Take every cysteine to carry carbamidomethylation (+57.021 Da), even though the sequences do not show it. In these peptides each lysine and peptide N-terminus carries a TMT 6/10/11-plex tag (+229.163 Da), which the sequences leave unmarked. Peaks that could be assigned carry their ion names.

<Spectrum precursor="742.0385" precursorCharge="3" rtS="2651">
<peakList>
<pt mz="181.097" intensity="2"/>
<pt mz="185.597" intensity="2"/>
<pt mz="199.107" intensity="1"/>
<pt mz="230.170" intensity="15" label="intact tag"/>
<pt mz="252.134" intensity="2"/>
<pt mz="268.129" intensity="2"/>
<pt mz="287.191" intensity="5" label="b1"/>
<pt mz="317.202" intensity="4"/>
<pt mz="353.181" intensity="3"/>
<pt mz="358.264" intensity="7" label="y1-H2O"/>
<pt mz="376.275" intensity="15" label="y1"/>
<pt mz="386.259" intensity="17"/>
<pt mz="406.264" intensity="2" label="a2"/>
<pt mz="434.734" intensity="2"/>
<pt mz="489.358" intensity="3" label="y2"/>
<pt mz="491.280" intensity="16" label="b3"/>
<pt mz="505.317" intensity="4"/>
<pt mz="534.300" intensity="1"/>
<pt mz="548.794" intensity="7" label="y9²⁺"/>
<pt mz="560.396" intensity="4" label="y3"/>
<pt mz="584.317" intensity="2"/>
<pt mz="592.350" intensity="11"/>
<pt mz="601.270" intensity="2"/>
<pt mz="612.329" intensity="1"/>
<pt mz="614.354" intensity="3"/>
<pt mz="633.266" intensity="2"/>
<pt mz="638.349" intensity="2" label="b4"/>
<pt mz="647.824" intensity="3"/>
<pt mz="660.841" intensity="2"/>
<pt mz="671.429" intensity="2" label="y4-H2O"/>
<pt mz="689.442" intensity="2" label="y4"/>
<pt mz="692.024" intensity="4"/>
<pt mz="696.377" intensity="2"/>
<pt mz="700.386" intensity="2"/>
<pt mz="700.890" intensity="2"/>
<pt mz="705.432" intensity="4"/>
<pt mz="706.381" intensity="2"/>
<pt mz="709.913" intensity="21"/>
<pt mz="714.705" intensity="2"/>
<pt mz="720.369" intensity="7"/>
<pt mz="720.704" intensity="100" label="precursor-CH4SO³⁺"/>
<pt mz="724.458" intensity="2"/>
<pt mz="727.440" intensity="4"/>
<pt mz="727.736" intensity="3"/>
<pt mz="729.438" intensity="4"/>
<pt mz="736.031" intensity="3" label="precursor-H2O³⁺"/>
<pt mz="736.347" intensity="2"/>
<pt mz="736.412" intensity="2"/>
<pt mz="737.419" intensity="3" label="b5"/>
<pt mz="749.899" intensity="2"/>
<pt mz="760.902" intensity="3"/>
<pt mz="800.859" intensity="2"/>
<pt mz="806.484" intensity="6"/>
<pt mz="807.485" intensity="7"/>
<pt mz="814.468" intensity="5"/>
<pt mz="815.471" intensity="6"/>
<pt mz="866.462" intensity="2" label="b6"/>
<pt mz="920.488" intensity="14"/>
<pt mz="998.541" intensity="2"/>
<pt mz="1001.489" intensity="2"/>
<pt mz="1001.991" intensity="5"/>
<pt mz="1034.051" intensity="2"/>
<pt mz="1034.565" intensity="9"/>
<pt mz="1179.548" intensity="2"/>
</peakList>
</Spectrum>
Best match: GFGFVEM[Oxidation]DDAGAAEAIK + a sodium ion in place of a proton (+21.982 Da) (site open)
Estimated confidence: high

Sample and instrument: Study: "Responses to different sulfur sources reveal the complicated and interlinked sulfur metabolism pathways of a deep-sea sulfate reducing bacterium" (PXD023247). Organism: Oceanidesulfovibrio marinus. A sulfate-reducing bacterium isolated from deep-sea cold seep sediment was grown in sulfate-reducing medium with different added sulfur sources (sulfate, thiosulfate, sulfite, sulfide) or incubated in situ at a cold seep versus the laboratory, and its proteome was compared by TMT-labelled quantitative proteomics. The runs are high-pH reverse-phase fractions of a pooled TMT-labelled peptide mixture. Sample conditions: run type: fraction series; strain: CS1; material: cells. Proteolysis was carried out with trypsin. Fragmentation: HCD; instrument: Q Exactive Plus.